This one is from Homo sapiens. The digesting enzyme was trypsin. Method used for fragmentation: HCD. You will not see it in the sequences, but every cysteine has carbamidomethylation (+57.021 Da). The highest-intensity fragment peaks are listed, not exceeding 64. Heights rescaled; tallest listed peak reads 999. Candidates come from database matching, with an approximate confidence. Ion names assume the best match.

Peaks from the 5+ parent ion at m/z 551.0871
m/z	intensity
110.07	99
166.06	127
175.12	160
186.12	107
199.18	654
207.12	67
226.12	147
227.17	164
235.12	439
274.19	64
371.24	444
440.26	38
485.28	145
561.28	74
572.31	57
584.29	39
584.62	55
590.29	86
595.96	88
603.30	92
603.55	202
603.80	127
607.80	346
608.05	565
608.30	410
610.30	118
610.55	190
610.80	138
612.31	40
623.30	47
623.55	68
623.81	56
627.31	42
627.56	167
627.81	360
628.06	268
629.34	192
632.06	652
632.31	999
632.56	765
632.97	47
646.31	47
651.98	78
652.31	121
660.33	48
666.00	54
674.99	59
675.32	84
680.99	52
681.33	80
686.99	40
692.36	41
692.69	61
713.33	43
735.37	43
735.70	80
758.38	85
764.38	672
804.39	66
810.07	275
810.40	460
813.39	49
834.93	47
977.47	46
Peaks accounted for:
175.12 y1 +R
274.19 y2 +V
371.24 y3 +P
186.12 y3++
485.28 y4 +N
572.31 y5 +S
629.34 y6 +G
834.93 y15++
692.36 y18+++ +YSR
735.37 y19+++ +E
764.38 y20+++ +S
810.07 y21+++ +H
227.17 b2 +LL
612.31 y6-NH3
199.18 a2
110.07 immonium H
692.69 y18+++ M+1
735.70 y19+++ M+1
810.40 y21+++ M+1
Match: LLPHSEYSRPNRVPFNSQGSNPVR
Probability correct: 99%
Next best: -
Modified residues: none
Monoisotopic mass: 2750.4001 Da
Backbone bonds with an ion: 12 of 23
Protein's organism: Homo sapiens
Observed mass: 2750.399 Da